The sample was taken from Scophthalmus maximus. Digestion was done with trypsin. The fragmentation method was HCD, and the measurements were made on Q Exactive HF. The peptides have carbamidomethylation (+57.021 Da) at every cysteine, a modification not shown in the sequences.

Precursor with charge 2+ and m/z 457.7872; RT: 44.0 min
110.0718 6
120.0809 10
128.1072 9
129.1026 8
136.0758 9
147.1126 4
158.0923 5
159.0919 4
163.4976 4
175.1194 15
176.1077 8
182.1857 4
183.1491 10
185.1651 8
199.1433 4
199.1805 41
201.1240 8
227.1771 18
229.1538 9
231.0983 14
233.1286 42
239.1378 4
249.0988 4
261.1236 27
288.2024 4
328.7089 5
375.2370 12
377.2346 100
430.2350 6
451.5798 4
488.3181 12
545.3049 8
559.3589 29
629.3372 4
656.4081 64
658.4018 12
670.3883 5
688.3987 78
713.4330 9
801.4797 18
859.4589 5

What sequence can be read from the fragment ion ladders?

At charge 2+, a precursor m/z of 457.7872 gives a neutral mass of 913.560 Da.

We read the y series from the C-terminus, starting from water plus a proton (19.018):
y1 175.1194: +156.1016 = R
y2 288.2024: +113.0830 = L/I
y3 375.2370: +87.0346 = S
y4 488.3181: +113.0811 = L/I
y5 559.3589: +71.0408 = A
y6 688.3987: +129.0398 = E
y7 801.4797: +113.0810 = L/I
Intact peptide (MH+) less the final y ion: 113.09 = L/I

The assignment is LLEALSLR, and calculation gives its mass as 913.560 Da. These steps cannot tell L from I.

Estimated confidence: very high, 99%
Ion assignments: 175.1194 = y1, 288.2024 = y2, 375.2370 = y3, 488.3181 = y4, 559.3589 = y5, 688.3987 = y6, 801.4797 = y7, 227.1771 = b2, 158.0923 = y1-NH3, 670.3883 = y6-H2O, 199.1805 = a2